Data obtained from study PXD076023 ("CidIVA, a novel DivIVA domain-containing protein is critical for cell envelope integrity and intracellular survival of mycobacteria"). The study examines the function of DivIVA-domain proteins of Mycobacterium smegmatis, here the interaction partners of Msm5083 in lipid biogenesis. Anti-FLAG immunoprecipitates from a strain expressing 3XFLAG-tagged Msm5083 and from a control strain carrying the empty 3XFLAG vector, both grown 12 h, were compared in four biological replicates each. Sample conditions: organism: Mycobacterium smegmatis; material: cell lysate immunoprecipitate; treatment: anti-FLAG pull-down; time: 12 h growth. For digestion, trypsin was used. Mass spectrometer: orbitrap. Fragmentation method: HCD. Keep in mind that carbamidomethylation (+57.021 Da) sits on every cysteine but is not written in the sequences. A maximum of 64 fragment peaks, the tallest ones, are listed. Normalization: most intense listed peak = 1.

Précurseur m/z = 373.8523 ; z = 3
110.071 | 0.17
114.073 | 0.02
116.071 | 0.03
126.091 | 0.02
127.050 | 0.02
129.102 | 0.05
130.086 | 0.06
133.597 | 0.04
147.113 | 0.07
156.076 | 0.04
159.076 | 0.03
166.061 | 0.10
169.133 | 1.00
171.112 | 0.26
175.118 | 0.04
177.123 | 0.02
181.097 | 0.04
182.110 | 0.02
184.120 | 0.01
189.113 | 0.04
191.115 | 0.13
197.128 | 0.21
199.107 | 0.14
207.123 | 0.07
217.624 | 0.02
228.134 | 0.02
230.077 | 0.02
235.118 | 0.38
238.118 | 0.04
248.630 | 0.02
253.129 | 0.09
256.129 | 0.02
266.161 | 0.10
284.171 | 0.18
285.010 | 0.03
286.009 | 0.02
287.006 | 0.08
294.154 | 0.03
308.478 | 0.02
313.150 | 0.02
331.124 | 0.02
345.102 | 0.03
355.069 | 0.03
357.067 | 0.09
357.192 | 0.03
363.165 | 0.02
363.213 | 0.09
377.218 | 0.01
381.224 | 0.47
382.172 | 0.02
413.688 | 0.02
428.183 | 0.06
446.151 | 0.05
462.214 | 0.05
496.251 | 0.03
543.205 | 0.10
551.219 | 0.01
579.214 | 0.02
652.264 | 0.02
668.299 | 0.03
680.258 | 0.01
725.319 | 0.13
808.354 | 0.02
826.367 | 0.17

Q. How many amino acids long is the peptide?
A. A total of 11 residues.

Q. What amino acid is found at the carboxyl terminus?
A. Lysine, i.e. K.

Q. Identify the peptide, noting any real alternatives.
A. PVPTGGDDPHK (confidence 0.99)

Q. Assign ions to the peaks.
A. a2 at 169.133; y3 at 381.224; PH internal at 235.118; PT-CO internal at 171.112; b2 at 197.128; y2 at 284.171; y8 at 826.367; immonium H at 110.071; PT internal at 199.107; y7 at 725.319; y3 2+ at 191.115; PTGGDD internal at 543.205; y2-H2O at 266.161; y3-H2O at 363.213; y1 at 147.113; PH-CO internal at 207.123; y1-NH3 at 130.086; y1-H2O at 129.102; y9 2+ at 462.214; PT-H2O internal at 181.097; PTG-H2O internal at 238.118; y4 at 496.251; GGDD internal at 345.102; y6 at 668.299; TG internal at 159.076; y8-H2O at 808.354; GGD internal at 230.077; y9 3+ at 308.478; PTGG internal at 313.150; PTG internal at 256.129; TGGD internal at 331.124; y8 2+ at 413.688; y4 2+ at 248.630; y7 2+ at 363.165; b4-H2O at 377.218